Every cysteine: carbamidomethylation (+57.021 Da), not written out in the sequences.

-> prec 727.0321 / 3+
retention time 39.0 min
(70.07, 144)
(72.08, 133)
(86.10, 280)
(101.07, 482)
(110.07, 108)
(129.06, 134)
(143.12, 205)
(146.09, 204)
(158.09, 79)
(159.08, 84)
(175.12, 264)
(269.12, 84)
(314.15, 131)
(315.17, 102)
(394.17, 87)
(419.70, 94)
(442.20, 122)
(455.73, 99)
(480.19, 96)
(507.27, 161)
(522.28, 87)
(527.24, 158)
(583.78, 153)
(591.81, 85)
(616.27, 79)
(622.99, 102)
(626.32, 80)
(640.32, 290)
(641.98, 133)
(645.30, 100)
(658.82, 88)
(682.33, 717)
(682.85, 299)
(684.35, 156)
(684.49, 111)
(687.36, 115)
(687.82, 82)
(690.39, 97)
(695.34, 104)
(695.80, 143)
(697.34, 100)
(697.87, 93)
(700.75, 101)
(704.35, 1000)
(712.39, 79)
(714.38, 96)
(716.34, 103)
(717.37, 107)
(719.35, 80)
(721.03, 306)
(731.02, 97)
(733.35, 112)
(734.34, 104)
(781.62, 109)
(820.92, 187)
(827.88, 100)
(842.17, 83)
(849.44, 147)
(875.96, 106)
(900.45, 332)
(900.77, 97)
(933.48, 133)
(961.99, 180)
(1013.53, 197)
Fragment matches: no ion series assigned
Assignment: unknown
Neutral mass: 2178.074 Da

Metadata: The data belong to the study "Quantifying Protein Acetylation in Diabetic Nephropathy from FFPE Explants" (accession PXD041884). The biological material was derived from Homo sapiens. Recorded for this sample: material: kidney explant tissue (formalin-fixed paraffin-embedded); clinical group: diabetic kidney disease. The peptides come from proteins digested with trypsin. For these measurements the instrument was 6550 iFunnel Q-TOF LC/MS and fragmentation was done by CID.